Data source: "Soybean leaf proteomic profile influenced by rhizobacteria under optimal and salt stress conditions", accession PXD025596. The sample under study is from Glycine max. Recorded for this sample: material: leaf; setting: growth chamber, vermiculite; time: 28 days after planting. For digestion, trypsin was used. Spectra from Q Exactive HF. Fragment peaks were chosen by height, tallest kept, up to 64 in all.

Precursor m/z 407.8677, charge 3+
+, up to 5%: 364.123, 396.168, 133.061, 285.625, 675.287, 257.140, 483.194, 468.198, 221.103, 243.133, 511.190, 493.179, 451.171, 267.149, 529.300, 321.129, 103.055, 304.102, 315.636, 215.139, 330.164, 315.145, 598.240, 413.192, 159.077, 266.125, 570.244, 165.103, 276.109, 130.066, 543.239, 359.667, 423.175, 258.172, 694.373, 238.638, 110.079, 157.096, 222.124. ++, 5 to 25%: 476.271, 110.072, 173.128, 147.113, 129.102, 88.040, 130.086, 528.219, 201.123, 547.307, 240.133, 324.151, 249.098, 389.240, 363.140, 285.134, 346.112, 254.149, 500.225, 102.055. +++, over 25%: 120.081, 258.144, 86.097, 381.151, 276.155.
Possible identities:
  DQHFFASIEK, 99%
Modifications: none
Chemical formula: C56H80N14O17
Calculated monoisotopic mass: 1220.5826 Da
Error: -1.1 ppm
Backbone bonds with an ion: 7 of 9
Protein: NAD-dependent epimerase/dehydratase domain-containing protein (LOC100799721, I1NBQ4)
Neutral mass: 1220.581 Da
Residues the ladder does not order: D1-H3
Labelled peaks: 86.097 [imm(L/I)], 88.040 [a1], 102.055 [imm(E)], 110.072 [imm(H)], 120.081 [imm(F)], 129.102 [y1-H2O], 130.066 [y2-NH3²⁺], 130.086 [y1-NH3], 147.113 [y1], 159.077 [int. AS], 173.128 [int. SI-CO], 201.123 [int. SI], 215.139 [int. IE-CO], 238.638 [y4²⁺], 243.133 [int. IE], 257.140 [int. HF-CO], 258.144 [y2-H2O], 266.125 [int. QH], 276.155 [y2], 285.134 [int. HF], 330.164 [int. SIE], 363.140 [b3-H2O], 364.123 [b3-NH3], 381.151 [b3], 389.240 [y3], 413.192 [int. QHF], 476.271 [y4], 500.225 [a4], 511.190 [b4-NH3], 528.219 [b4], 529.300 [y5-H2O], 547.307 [y5], 675.287 [b5], 694.373 [y6]